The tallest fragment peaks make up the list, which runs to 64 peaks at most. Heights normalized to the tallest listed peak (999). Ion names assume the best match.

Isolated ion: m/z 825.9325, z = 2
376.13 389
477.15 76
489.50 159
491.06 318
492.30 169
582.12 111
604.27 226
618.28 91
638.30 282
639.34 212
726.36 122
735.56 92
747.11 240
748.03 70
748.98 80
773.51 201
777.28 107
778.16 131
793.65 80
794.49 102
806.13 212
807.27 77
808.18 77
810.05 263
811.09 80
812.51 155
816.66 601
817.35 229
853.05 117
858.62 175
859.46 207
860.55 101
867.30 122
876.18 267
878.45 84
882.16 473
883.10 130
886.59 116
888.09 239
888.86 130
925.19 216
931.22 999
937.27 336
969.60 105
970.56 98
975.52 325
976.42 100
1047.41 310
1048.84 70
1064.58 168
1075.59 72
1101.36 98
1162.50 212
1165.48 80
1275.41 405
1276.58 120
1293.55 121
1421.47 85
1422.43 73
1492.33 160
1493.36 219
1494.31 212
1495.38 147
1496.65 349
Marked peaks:
376.13	y1 +K[TMT6plex]
491.06	y2 +D
604.27	y3 +I
1075.59	y7
618.28	y8++ +C[Carbamidomethyl]
1047.41	b7
1275.41	b9 +ID
816.66	parent-H2O++
1276.58	b9 M+1
Candidate sequences:
  [TMT6plex]-EGC[Carbamidomethyl]GIWDIDK[TMT6plex] (95%)
Molecular formula: C67[13C]8H117N15[15N]2O22S
Calculated mass: 1649.8489 Da
Mass error: +0.9 ppm
Share of listed intensity explained: 21%
Bond coverage: 5 of 9
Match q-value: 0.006

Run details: Species in the dataset: Homo sapiens and Mus musculus. Experimental condition: material: hippocampus; tmt channels: Ubqln2 knockout and wild type littermates mixed; method: TMT10-plex SPS-MS3, Orbitrap Fusion; fraction: 3. The proteins underwent trypsin digestion. Fragmentation type: CID. Fragment masses are of low resolution, good to about 0.5 m/z.